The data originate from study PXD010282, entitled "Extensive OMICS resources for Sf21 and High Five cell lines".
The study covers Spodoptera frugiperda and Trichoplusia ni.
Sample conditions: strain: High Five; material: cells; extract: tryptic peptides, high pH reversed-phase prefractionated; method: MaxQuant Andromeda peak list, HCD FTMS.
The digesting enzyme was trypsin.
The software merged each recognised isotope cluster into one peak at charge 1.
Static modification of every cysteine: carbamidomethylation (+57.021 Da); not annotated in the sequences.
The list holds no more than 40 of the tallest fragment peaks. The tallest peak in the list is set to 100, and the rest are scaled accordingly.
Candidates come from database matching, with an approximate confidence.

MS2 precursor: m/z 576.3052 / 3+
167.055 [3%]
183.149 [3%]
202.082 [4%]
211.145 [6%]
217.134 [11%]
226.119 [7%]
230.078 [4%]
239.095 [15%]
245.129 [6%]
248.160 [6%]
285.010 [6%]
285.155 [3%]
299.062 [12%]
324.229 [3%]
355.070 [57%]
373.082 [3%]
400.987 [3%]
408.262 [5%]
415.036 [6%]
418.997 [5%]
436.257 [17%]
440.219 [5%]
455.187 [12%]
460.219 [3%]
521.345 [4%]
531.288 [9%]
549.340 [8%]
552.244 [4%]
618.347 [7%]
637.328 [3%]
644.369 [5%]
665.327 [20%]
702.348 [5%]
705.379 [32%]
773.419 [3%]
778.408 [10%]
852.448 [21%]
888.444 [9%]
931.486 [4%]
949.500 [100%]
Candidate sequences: {"NDPGAPLIPFSGALETK": 0.99}
PTMs: none
Mass error: +0.0 ppm
Neutral mass: 1725.894 Da
Fragment assignments:
  949.500 y_9
  705.379 y_7
  852.448 y_8
  665.327 b_7
  436.257 PGAPL internal
  455.187 b_5
  217.134 PF-CO internal
  778.408 b_8
  549.340 PGAPLI internal
  618.347 y_6
  226.119 PGA internal
  245.129 PF internal
  211.145 PL internal
  248.160 y_2
  230.078 b_2
  202.082 a_2
  552.244 b_6
  931.486 y_9-H2O
  183.149 PL-CO internal
  324.229 PLI internal
  637.328 a_7
  460.219 PFSGA internal